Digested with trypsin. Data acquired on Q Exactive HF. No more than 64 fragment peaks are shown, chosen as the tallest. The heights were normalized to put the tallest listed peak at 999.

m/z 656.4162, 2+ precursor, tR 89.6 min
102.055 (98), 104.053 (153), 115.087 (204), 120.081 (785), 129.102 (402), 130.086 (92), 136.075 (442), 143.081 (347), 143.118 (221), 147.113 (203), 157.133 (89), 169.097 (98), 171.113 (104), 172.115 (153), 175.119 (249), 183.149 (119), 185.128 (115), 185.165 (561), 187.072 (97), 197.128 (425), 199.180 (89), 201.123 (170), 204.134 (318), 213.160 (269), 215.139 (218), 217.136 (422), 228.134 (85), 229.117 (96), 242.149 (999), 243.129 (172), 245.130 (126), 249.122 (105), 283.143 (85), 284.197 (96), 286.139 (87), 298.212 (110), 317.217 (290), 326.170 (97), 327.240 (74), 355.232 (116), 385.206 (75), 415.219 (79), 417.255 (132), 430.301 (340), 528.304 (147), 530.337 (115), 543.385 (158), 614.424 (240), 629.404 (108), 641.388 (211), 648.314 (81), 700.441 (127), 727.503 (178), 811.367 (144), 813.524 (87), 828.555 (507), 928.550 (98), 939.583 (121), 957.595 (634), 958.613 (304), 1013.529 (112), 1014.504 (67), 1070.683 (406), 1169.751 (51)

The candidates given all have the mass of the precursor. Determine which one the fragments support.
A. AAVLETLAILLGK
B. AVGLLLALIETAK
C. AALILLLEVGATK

AAVLETLAILLGK, option A.

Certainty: 99%
Assignments: b(3) at 242.149 | y(9) at 957.595 | y(8) at 828.555 | y(10) at 1070.683 | y(1)-H2O at 129.102 | b(2) at 143.081 | y(4) at 430.301 | y(2) at 204.134 | y(3) at 317.217 | y(6) at 614.424 | a(2) at 115.087 | y(1) at 147.113 | y(7) at 727.503 | y(5) at 543.385 | y(9)-H2O at 939.583 | b(4) at 355.232 | int(LAI) at 298.212 | imm E at 102.055 | int(AVL) at 284.197 | y(1)-NH3 at 130.086 | int(ETLA) at 415.219 | a(4) at 327.240 | y(11) at 1169.751